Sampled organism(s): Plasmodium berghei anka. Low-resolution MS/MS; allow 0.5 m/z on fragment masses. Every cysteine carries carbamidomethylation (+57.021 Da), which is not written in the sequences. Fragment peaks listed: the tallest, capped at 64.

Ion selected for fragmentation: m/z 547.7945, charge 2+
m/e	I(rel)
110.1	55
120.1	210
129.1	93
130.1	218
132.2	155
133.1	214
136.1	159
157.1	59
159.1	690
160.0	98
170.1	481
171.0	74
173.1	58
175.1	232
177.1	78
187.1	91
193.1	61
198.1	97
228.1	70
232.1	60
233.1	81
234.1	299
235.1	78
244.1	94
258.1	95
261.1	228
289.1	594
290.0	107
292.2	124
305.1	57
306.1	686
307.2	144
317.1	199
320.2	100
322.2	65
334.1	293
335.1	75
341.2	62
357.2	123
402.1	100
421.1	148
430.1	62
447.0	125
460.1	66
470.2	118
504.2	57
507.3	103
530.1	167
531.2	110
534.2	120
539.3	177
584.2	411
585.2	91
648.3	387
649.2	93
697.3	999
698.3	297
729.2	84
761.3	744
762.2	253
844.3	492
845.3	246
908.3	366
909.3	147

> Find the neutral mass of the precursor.
Subtract 1.00728 from the m/z and multiply the result by 2: 1093.574 Da.

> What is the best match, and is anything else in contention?
WFLNLVM(+15.99)R (very high, 99%)

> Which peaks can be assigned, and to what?
- imm F, 120.1
- y1-H2O, 157.1
- y1, 175.1
- y2-NH3, 305.1
- a2, 306.1
- y2, 322.2
- b2, 334.1
- y3, 421.1
- b3-NH3, 430.1
- b3, 447.0
- y4, 534.2
- y5, 648.3
- y5 M+1, 649.2
- y6, 761.3
- y6 M+1, 762.2
- y7, 908.3
- y7 M+1, 909.3

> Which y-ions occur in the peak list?
y1, y2, y3, y4, y5, y6 and y7.

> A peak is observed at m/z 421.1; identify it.
The m/z 421.1 peak is y3, meaning the last 3 residues (VMR), charge 1+.

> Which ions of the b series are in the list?
b2 and b3.